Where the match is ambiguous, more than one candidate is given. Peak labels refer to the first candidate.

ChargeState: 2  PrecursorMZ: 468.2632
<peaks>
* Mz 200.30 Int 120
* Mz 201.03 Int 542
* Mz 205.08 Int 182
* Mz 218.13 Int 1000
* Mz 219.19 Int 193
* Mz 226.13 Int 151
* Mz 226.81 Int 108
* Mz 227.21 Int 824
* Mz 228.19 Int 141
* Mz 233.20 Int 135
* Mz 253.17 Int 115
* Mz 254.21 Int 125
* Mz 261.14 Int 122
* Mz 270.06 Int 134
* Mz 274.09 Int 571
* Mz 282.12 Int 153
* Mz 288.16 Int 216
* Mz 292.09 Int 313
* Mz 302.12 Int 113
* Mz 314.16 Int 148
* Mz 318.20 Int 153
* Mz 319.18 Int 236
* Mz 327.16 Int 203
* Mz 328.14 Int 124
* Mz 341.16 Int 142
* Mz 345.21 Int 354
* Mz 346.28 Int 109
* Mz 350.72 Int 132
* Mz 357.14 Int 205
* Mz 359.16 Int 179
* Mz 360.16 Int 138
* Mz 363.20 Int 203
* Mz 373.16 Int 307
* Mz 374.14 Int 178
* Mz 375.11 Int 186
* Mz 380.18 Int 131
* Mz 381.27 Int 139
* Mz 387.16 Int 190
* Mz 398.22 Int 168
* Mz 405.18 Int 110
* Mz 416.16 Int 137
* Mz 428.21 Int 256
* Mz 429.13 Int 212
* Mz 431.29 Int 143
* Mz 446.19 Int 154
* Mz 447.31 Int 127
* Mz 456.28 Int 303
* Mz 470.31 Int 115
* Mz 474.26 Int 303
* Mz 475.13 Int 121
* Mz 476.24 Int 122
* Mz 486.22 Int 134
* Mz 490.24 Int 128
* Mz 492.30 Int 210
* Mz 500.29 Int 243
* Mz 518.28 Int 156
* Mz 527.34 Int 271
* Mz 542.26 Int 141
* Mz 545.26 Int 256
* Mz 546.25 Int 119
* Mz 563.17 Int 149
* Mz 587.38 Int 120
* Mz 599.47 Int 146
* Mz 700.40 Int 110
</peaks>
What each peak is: 218.13 -> y2, 319.18 -> y3, 227.21 -> b2, 431.29 -> b4, 518.28 -> b5, 500.29 -> b5-H2O, 599.47 -> b6-H2O, 700.40 -> b7-H2O
Candidate peptides:
1. LIFGSVTAQ	99%
Error: -0.6 ppm
Share of listed intensity explained: 22%
Backbone bonds with an ion: 5 of 8
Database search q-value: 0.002
Specificity: one end was not made by the enzyme

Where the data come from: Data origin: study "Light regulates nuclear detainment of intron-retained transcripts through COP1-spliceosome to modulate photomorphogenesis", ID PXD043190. This one is from Arabidopsis thaliana. Experimental condition: genotype: DCS6 overexpression (YFP tag); treatment: immunoprecipitation bait DCS6 (YFP tag). The proteins underwent trypsin digestion. Precursors were fragmented using HCD; instrument: Orbitrap Fusion. Fragment m/z values are accurate only to about 0.5.